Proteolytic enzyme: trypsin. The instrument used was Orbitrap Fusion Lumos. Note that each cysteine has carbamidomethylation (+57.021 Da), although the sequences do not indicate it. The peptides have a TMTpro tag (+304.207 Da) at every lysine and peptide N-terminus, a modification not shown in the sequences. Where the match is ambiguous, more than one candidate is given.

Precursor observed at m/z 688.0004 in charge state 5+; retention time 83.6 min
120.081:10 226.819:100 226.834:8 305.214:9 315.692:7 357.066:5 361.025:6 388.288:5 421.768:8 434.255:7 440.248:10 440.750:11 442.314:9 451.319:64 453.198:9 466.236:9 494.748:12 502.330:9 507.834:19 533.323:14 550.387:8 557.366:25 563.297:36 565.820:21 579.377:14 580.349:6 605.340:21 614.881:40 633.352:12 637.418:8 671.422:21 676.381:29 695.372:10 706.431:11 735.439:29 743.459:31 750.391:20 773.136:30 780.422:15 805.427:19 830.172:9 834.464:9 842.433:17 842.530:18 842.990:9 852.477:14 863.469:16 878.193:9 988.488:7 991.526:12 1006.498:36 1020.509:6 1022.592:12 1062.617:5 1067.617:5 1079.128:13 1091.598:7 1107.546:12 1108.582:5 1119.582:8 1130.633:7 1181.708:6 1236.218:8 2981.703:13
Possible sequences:
1. EEIEGSGILSKDDIIDVMKK - 0.99
Share of listed intensity explained: 44%; Backbone bonds with an ion: 16 of 19; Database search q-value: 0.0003; Measured neutral mass: 3434.966 Da; Order not shown by the fragments: G5-G7
Peak labels: 305.21 whole tag | 434.26 b_1 | 442.31 y_2++ | 451.32 y_1 | 507.83 y_3++ | 557.37 y_4++ | 563.30 b_2 | 614.88 y_5++ | 671.42 y_6++ | 676.38 b_3 | 706.43 y_10+++ | 735.44 y_11+++ | 750.39 internal-SKDD | 773.14 y_12+++ | 805.43 b_4 | 842.99 y_9++ | 988.49 b_7-H2O | 991.53 b_13++ | 1006.50 b_7 | 1119.58 b_8